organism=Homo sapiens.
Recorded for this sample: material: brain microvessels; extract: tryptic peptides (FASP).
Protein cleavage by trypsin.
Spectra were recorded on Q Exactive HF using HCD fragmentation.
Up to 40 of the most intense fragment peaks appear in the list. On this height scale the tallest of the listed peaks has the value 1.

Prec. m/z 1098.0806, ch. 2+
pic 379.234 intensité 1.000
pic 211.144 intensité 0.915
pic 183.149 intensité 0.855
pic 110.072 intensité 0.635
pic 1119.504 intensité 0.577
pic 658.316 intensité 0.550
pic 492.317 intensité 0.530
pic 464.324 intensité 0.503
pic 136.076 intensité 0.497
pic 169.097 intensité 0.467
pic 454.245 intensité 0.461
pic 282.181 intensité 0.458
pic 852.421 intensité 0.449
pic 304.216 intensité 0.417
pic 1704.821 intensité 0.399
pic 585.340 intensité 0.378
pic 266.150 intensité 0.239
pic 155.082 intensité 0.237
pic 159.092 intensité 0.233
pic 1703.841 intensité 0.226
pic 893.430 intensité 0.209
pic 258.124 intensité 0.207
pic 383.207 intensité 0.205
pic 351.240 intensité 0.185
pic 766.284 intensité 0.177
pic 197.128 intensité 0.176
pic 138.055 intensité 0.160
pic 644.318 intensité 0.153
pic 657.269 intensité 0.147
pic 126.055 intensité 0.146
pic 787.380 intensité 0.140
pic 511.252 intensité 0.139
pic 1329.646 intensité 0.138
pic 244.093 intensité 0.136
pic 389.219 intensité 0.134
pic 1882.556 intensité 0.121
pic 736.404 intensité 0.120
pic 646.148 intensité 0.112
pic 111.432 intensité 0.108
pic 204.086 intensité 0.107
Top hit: LPAPLPGLQDGEVEGHPVWAL
Conf.: 85%
Elemental formula: C102H155N25O29
Calculated monoisotopic mass: 2194.1423 Da
Bond coverage: 6 of 20
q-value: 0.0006
Species: Homo sapiens
Precursor neutral mass: 2194.147 Da
Cleavage: one end was not made by the enzyme
Marked peaks:
110.072 immonium H
155.082 int. PG
159.092 immonium W
169.097 int. PA
183.149 a2
197.128 int. PV
211.144 b2
244.093 int. QD
258.124 int. WA
266.150 int. PAP
282.181 b3
351.240 a4
379.234 b4
383.207 int. PVW
389.219 y3
454.245 int. PVWA
464.324 a5
492.317 b5
511.252 int. PGLQD
585.340 y5
852.421 y16++
1703.841 y16